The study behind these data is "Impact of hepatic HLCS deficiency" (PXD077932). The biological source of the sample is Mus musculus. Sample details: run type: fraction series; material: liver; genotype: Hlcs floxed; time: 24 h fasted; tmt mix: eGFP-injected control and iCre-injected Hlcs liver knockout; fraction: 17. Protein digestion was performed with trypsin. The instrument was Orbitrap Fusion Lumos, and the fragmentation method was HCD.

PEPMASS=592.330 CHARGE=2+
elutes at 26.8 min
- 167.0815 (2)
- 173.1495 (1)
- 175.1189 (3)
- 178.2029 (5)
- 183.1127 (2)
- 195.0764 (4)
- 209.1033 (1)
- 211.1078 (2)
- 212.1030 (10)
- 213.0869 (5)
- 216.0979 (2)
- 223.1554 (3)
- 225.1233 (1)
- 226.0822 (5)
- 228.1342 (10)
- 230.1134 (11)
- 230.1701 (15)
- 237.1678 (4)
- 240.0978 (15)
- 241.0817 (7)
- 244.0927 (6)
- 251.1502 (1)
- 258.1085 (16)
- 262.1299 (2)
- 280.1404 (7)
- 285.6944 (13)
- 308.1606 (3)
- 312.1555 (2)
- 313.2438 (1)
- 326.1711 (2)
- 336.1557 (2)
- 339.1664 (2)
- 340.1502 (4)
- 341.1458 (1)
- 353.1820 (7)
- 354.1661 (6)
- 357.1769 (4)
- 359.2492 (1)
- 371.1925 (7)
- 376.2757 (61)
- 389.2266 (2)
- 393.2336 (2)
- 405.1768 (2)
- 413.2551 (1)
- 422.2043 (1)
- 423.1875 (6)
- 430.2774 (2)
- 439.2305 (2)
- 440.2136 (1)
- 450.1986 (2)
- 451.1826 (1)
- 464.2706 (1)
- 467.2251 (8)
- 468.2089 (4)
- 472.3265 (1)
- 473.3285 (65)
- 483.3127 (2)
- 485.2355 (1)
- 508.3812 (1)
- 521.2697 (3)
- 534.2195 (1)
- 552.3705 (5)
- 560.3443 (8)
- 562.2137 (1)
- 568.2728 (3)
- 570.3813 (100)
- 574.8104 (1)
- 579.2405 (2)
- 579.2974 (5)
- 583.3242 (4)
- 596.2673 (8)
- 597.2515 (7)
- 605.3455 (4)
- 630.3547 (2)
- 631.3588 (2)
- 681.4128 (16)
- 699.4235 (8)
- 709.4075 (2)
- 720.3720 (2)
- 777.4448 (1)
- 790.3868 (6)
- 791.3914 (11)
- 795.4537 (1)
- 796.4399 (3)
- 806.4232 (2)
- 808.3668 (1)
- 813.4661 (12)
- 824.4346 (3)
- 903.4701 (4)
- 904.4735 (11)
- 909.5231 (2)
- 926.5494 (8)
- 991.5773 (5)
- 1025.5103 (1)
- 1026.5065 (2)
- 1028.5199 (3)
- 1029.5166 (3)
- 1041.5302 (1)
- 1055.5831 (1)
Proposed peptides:
1. QELNEPPK(+229.16)	99%
Modifications: a TMT 6/10/11-plex tag on K8
Chemical formula: C49[13C]4H87N12[15N]O17
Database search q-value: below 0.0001
Taxon: Mus musculus
Order not shown by the fragments: Q1-E2
Assignments:
376.2757	y1
473.3285	y2
570.3813	y3
699.4235	y4
813.4661	y5
926.5494	y6
258.1085	b2
371.1925	b3
485.2355	b4
359.2492	y1-17
552.3705	y3-18
681.4128	y4-18
795.4537	y5-18
796.4399	y5-17
909.5231	y6-17
240.0978	b2-18
241.0817	b2-17
353.1820	b3-18
354.1661	b3-17
467.2251	b4-18
468.2089	b4-17
596.2673	b5-18
597.2515	b5-17
230.1134	a2
583.3242	precursor-18^2
216.0979	internal NE-28
226.0822	internal NE-18
228.1342	internal LN
244.0927	internal NE
339.1664	internal ELN-18
341.1458	internal NEP
357.1769	internal ELN
230.1701	tag ion